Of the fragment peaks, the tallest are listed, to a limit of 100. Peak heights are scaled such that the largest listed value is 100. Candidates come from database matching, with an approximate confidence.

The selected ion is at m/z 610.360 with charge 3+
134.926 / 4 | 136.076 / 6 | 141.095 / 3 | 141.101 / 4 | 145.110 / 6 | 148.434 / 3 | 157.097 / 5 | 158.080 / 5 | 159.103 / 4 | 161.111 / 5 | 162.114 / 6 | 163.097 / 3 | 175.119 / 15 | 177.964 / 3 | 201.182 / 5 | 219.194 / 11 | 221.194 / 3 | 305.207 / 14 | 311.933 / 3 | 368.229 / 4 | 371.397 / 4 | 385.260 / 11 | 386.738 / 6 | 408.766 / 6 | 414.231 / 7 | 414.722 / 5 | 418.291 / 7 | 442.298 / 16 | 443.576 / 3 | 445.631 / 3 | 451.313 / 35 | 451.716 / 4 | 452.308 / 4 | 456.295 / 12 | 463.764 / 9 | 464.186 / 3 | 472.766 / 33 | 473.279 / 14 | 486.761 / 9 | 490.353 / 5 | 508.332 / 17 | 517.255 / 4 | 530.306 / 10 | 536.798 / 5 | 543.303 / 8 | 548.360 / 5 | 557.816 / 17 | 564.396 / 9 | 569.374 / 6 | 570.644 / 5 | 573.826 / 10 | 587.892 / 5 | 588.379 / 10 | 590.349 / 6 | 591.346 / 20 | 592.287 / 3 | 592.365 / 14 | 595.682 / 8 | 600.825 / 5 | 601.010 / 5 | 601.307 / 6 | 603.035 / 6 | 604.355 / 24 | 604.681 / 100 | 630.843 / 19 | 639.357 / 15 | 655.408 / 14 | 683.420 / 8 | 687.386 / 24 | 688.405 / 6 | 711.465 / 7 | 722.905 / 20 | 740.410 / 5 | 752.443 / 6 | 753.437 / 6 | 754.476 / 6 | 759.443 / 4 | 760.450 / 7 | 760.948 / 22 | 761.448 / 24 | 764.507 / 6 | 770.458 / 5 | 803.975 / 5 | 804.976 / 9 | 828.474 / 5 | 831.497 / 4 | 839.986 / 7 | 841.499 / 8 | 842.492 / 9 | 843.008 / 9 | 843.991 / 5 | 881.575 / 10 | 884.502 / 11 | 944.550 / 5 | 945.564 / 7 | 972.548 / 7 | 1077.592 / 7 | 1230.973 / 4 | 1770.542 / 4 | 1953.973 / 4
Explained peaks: 175.119: y1, 368.229: y3-NH3, 385.260: y3, 408.766: b4^2, 456.295: y4, 473.279: b5^2, 530.306: b6^2, 569.374: y5, 573.826: b7^2, 604.355: p-H2O^3, 604.681: p-NH3^3, 630.843: b8^2, 683.420: y6, 687.386: b9^2, 722.905: b10^2, 752.443: y7-H2O, 753.437: y7-NH3, 770.458: y7, 884.502: y8, 945.564: b5
Matches: {"[+304.2054]-RLELENSNLAPLR": "99%"}
Modified residues: an iTRAQ 8-plex tag on the N-terminus
Calculated monoisotopic mass: 1828.0473 Da
Backbone bonds with an ion: 8 of 12
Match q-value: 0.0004
Precursor neutral mass: 1828.058 Da

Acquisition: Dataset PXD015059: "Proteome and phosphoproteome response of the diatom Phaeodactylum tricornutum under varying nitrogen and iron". The sample is from Phaeodactylum tricornutum. Experimental condition: material: cells. The digest was prepared with trypsin. Which instrument? LTQ Orbitrap Velos.